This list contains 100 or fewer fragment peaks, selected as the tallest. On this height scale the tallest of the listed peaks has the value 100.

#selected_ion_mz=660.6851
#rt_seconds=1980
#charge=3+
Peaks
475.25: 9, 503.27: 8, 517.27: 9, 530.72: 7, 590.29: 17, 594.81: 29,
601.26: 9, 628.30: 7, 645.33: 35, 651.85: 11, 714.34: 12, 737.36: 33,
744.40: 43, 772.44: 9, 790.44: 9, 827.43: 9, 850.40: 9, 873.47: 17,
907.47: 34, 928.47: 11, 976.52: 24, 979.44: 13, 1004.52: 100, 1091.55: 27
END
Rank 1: SFIDKKAWPYVQNDLR
Posterior probability: 0.90
Lower-ranked matches: n/a
Monoisotopic mass: 1979.0265 Da | Bonds covered: 7 of 15
Labelled peaks:
1004.52: y8
744.40: y6
645.33: y5
907.47: y7
976.52: b8
873.47: y14^2
517.27: y4
790.44: b7
772.44: b7-H2O
628.30: y5-NH3

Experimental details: Material from Arabidopsis thaliana was analysed. Sample conditions: strain: Col-0; time: 2.5 weeks growth; medium: soil, 16 hour photoperiod. Proteolytic enzyme: trypsin. The spectra were recorded on Q Exactive.